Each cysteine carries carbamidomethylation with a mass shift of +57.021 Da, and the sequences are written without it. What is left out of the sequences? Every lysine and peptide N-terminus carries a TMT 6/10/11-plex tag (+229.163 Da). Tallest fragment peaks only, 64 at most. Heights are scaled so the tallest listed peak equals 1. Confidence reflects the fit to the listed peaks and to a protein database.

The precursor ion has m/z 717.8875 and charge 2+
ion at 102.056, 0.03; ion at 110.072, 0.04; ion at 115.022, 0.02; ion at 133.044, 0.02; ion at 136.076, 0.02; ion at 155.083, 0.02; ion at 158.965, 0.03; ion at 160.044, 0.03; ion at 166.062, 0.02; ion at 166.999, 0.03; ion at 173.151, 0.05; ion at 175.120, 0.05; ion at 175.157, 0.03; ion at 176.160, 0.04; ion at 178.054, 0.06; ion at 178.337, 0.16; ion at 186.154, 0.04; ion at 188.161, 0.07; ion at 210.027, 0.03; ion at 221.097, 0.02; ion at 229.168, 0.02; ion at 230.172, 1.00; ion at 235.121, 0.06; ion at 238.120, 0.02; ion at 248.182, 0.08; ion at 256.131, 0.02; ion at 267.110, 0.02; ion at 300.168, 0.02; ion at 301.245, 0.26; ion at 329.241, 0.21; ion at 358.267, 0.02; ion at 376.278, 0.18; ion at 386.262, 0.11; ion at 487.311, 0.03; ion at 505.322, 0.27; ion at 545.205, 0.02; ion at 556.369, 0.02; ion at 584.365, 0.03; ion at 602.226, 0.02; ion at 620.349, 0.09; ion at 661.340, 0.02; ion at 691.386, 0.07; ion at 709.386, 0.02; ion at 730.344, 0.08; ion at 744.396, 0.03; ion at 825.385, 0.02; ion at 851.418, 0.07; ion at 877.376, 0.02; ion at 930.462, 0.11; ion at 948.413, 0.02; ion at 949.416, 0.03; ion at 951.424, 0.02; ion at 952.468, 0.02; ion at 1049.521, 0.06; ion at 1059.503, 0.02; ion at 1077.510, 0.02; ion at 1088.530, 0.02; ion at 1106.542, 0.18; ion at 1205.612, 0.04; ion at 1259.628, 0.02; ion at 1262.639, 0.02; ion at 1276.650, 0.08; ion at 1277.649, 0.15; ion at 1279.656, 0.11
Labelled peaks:
y1 376.278
y2 505.322
y3 620.349
y4 691.386
y5 851.418
y6 952.468
y7 1049.521
y8 1106.542
b1 329.241
b2 386.262
b4 584.365
b5 744.396
b7 930.462
b8 1059.503
y2-H2O 487.311
y8-H2O 1088.530
a1 301.245
a2 358.267
a4 556.369
int. GPT-H2O 238.120
int. GPT 256.131
int. PTCAD 545.205
imm E 102.056
imm C(cam) 133.044
whole tag 230.172
Assignment: VGPTCADEK [confident, 99%]
Modifications: only the fixed ones
Molecular formula: C55[13C]8H105N13[15N]2O20S
Mass error: +1.0 ppm
Share of listed intensity explained: 64%
Bonds covered: 8 of 8
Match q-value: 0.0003
Protein: Agrin (AGRN, O00468)
Protein positions: 1581-1589
Precursor neutral mass: 1433.760 Da
Order not fixed by the main ion series: none

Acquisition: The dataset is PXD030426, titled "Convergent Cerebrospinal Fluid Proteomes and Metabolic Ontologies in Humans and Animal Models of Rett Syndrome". The study covers Homo sapiens and Rattus norvegicus. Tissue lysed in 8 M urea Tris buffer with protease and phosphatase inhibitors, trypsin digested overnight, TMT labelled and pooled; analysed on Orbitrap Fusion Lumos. Proteolytic enzyme: trypsin. The mass spectrometer used was Orbitrap Fusion Lumos, with HCD as the fragmentation method.